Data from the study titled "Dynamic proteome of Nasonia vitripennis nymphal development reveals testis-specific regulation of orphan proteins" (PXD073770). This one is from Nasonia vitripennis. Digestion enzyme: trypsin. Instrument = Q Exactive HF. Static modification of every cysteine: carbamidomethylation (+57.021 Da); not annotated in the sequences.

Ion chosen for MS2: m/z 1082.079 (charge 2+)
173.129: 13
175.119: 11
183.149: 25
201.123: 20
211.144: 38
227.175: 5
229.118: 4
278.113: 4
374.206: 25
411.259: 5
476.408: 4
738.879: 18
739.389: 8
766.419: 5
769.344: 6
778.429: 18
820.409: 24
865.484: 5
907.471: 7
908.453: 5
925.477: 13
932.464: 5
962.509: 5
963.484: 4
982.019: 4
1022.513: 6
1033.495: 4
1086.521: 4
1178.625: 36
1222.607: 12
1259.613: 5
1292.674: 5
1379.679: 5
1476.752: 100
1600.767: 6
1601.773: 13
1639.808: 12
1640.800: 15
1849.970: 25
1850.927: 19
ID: SIIPIYPSNPESVIFSMLR - very high, 99%
Calculated monoisotopic mass: 2162.1446 Da; Intensity explained: 74%; Cleavages seen: 11 of 18; Source protein: Uncharacterized protein (A0A7M7Q3P4)
What each peak is:
173.129: 13 (a2)
175.119: 11 (y1)
183.149: 25 (int IP-CO)
201.123: 20 (b2)
211.144: 38 (int IP)
227.175: 5 (int II)
229.118: 4 (none)
278.113: 4 (none)
374.206: 25 (int PIY)
411.259: 5 (b4)
476.408: 4 (none)
738.879: 18 (y13^2+)
739.389: 8 (none)
766.419: 5 (y6)
769.344: 6 (none)
778.429: 18 (none)
820.409: 24 (y14^2+)
865.484: 5 (y7)
907.471: 7 (none)
908.453: 5 (none)
925.477: 13 (y16^2+)
932.464: 5 (none)
962.509: 5 (none)
963.484: 4 (none)
982.019: 4 (y17^2+)
1022.513: 6 (none)
1033.495: 4 (none)
1086.521: 4 (none)
1178.625: 36 (y10)
1222.607: 12 (none)
1259.613: 5 (none)
1292.674: 5 (y11)
1379.679: 5 (y12)
1476.752: 100 (y13)
1600.767: 6 (none)
1601.773: 13 (none)
1639.808: 12 (y14)
1640.800: 15 (y14 isotope)
1849.970: 25 (y16)
1850.927: 19 (none)